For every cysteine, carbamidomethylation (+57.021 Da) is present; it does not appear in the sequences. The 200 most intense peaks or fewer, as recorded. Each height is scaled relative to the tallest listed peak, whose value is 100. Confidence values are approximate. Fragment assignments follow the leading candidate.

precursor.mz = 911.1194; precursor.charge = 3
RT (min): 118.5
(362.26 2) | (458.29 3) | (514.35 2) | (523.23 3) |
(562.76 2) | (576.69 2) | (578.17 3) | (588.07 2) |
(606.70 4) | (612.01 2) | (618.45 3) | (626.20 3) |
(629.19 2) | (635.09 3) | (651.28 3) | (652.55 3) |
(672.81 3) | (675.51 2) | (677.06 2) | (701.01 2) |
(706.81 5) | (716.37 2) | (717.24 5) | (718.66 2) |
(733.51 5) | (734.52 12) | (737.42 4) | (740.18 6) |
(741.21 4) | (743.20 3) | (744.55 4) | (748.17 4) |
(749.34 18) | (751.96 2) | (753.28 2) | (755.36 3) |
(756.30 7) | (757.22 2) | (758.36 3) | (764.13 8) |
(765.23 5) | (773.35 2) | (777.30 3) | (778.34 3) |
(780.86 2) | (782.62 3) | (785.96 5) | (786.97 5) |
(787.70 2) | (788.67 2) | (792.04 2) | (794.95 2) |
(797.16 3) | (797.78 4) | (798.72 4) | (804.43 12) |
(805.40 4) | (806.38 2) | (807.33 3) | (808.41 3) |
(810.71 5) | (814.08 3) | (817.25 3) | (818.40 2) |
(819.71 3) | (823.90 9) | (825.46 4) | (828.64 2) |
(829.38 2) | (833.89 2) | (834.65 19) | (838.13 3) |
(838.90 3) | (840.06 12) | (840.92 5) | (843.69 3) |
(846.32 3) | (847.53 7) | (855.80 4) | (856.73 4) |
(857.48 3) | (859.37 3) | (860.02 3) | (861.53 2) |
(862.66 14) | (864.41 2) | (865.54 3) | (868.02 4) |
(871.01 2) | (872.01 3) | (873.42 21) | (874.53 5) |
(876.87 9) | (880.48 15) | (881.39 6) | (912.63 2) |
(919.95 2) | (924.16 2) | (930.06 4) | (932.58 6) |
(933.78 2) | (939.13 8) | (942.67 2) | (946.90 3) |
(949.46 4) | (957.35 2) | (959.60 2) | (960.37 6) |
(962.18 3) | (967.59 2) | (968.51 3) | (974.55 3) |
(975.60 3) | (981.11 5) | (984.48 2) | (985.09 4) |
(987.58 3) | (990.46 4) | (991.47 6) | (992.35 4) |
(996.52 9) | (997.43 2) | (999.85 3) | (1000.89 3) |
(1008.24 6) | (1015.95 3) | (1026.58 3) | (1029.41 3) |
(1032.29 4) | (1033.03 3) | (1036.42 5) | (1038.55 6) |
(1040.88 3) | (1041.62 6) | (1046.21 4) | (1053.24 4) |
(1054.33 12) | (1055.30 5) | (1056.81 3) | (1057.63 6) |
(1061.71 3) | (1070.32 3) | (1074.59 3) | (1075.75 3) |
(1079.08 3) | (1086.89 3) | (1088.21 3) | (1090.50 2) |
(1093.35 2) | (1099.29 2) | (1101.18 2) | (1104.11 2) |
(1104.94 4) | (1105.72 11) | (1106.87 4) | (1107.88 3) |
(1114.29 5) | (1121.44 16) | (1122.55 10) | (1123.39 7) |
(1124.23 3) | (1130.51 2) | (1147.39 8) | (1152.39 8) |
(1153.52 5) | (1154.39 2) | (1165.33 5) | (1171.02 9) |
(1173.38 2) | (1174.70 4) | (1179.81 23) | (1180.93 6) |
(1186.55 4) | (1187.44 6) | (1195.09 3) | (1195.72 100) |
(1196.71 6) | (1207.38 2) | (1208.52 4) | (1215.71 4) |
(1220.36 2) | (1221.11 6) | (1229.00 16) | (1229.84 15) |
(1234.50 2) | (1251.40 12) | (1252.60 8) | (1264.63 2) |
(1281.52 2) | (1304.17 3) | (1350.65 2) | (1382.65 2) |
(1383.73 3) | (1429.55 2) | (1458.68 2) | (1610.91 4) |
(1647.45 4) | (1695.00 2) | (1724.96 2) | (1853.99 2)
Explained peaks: [(880.48, "y8"), (1121.44, "y10"), (840.06, "y15++"), (834.65, "y21+++"), (764.13, "b6"), (924.16, "b7"), (1053.24, "b8"), (1152.39, "b9"), (1251.40, "b10"), (1054.33, "b17++"), (749.34, "b18+++"), (1179.81, "b19++"), (1229.00, "b20++"), (862.66, "b14++ or b21+++"), (1171.02, "b19-NH3++ or b19-H2O++"), (881.39, "y8 13C"), (1122.55, "y10 13C"), (1153.52, "b9 13C"), (1252.60, "b10 13C")]
Candidate peptides:
1) DDYEKLCEVVMEVLQKQHIVQAG, 0.99
Modified residues: only the fixed ones; Molecular formula: C118H191N31O39S2; Calculated monoisotopic mass: 2730.3357 Da; Share of listed intensity explained: 22%; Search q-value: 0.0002; Precursor neutral mass: 2730.336 Da

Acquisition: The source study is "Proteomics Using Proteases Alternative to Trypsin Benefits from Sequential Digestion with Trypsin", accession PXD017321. Sample from Schizosaccharomyces pombe OY26. The sample: strain: oy26; material: whole cell lysate; extract: in-gel digest with AspN. Digested with Asp-N. Note that the data were acquired on LTQ Orbitrap Elite with CID fragmentation. Fragment tolerance: 0.5 m/z.